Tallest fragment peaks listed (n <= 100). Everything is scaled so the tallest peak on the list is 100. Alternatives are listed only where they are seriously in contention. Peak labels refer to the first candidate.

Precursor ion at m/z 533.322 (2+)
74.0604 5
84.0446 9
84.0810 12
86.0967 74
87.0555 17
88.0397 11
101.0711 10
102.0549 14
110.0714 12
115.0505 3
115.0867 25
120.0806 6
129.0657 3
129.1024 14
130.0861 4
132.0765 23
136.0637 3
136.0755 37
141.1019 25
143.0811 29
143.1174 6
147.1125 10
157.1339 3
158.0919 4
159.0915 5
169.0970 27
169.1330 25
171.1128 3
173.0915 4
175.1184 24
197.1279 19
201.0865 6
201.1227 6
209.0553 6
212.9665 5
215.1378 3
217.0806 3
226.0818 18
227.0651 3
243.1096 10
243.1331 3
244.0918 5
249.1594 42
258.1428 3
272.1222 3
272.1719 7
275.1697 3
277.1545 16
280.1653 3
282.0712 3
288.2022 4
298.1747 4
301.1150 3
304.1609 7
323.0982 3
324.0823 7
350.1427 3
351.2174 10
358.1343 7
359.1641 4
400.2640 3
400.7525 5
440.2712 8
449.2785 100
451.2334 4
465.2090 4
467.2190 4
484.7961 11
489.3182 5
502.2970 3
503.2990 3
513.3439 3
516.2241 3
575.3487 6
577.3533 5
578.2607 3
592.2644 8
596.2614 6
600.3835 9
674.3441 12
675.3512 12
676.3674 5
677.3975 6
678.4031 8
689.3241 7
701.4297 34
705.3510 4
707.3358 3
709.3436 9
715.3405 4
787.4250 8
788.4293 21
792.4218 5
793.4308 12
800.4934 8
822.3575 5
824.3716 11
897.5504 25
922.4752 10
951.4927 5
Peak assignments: 175.1184 is y1 +R, 272.1719 is y2 +P, 400.2640 is y3 +K, 513.3439 is y4 +L, 600.3835 is y5 +S, 701.4297 is y6 +T, 351.2174 is y6++, 800.4934 is y7 +V, 400.7525 is y7++, 897.5504 is y8 +P, 449.2785 is y8++, 484.7961 is y9++ +A, 169.0970 is b2 +PA, 158.0919 is y1-NH3, 440.2712 is y8-H2O++, 141.1019 is a2, 280.1653 is int(PVT-H2O), 298.1747 is int(PVT), 74.0604 is immonium T, 84.0810 is immonium K-NH3, 86.0967 is immonium L/I
Rank 1: PAPVTSLKPR (99%)
Chemical formula: C48H84N14O13; Theoretical neutral mass: 1064.6342 Da; Share of listed intensity explained: 37%; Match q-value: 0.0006; Protein match: Dimethylglycine dehydrogenase (DMGDH, F1MDJ6); Protein positions: 216-225; Taxon: Bos taurus; Precursor neutral mass: 1064.629 Da; Stretches of unproven order: none

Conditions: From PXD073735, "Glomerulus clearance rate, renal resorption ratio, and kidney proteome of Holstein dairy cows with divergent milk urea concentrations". Source organism: Bos taurus. The proteins underwent trypsin digestion. Spectra were acquired on Q Exactive HF.